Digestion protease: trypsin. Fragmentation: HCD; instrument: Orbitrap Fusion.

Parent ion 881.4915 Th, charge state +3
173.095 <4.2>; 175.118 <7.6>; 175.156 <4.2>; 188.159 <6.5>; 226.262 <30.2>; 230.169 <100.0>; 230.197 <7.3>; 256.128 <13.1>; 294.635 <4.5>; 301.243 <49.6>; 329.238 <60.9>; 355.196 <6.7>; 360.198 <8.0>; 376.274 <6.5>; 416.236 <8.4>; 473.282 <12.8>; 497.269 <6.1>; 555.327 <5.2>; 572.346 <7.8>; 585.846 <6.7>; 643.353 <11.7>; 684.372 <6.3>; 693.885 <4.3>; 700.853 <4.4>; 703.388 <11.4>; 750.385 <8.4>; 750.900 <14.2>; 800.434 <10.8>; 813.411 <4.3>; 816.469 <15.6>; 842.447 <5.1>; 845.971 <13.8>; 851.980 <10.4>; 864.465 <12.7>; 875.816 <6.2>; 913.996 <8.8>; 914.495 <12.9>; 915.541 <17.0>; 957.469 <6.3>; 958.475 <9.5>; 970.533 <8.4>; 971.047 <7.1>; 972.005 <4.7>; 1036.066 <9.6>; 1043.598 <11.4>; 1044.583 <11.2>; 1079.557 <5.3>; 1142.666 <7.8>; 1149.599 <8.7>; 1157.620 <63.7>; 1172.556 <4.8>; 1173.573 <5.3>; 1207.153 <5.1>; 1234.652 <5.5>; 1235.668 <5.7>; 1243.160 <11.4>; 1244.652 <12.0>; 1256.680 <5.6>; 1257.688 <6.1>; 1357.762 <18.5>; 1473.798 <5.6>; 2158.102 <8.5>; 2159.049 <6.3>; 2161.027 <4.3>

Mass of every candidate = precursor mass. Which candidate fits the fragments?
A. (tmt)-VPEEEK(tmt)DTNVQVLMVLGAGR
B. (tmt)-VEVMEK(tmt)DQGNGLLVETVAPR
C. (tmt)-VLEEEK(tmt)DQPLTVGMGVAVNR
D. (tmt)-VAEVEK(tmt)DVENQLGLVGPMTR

Select A ((tmt)-VPEEEK(tmt)DTNVQVLMVLGAGR). Per candidate, the matched b and y ions number 25 for A, 3 for B, 3 for C and 3 for D.

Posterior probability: 99%
Interpreted peaks: 175.12 = y1, 230.17 = cleaved tag, 301.24 = a1, 329.24 = b1, 360.20 = y4, 473.28 = y5, 555.33 = b3, 572.35 = y6, 585.85 = b6 2+, 643.35 = b7 2+, 684.37 = b4, 693.89 = b8 2+, 703.39 = y7, 750.90 = b9 2+, 800.43 = b10 2+, 813.41 = b5, 816.47 = y8, 842.45 = internal-PEEEK(tmt), 864.47 = b11 2+, 875.82 = precursor-NH3 3+, 914.00 = b12 2+, 914.50 = b12 2+ isotope, 915.54 = y9, 957.47 = internal-PEEEK(tmt)D, 970.53 = b13 2+, 971.05 = y16-H2O 2+, 1036.07 = b14 2+, 1043.60 = y10, 1044.58 = y17 2+, 1142.67 = y11, 1157.62 = y19 2+, 1357.76 = y13